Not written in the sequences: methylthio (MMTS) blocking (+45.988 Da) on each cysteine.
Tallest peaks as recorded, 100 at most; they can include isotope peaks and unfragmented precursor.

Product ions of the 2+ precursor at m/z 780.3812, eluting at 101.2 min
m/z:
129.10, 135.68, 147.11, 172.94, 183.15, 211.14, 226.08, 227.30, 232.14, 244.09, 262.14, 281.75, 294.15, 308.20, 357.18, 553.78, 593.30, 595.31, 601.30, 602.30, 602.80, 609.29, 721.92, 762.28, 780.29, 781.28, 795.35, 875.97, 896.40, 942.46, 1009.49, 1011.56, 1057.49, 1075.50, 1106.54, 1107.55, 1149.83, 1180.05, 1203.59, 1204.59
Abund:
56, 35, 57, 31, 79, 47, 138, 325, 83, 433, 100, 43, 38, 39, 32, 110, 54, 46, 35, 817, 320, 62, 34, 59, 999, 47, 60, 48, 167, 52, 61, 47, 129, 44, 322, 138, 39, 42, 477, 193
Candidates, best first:
1) ENLPPLTADFAEDK, confident, 99%
Modified residues: none; Elemental formula: C69H106N16O25; Calculated monoisotopic mass: 1558.7515 Da; Precursor mass error: -2.3 ppm; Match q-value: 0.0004; Species: Bos taurus; Neutral mass: 1558.748 Da; Peptide ends: one end was not made by the enzyme; Residues whose order the peaks leave open: E1-N2, A8-D9, F10-E12
Fragment assignments:
m/z 129.10: y1-H2O
m/z 147.11: y1
m/z 183.15: int(LP-CO)
m/z 211.14: int(LP)
m/z 226.08: b2-H2O
m/z 244.09: b2
m/z 262.14: y2
m/z 308.20: int(LPP)
m/z 357.18: b3
m/z 553.78: y10++
m/z 593.30: y11-H2O++
m/z 595.31: int(PPLTAD)
m/z 602.30: y11++
m/z 602.80: y11++ isotope
m/z 609.29: y5
m/z 795.35: y7
m/z 896.40: y8
m/z 1009.49: y9
m/z 1106.54: y10
m/z 1107.55: y10 isotope
m/z 1203.59: y11
m/z 1204.59: y11 isotope

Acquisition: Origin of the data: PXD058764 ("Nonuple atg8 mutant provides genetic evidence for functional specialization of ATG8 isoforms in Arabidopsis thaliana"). The specimen is from Arabidopsis thaliana. Experimental condition: strain: Col-0; material: seedlings, 7-day-old; extract: streptavidin pull-down of biotinylated proteins, on-bead trypsin digest. The proteins underwent trypsin digestion. Measured on Orbitrap Exploris 480 (HCD).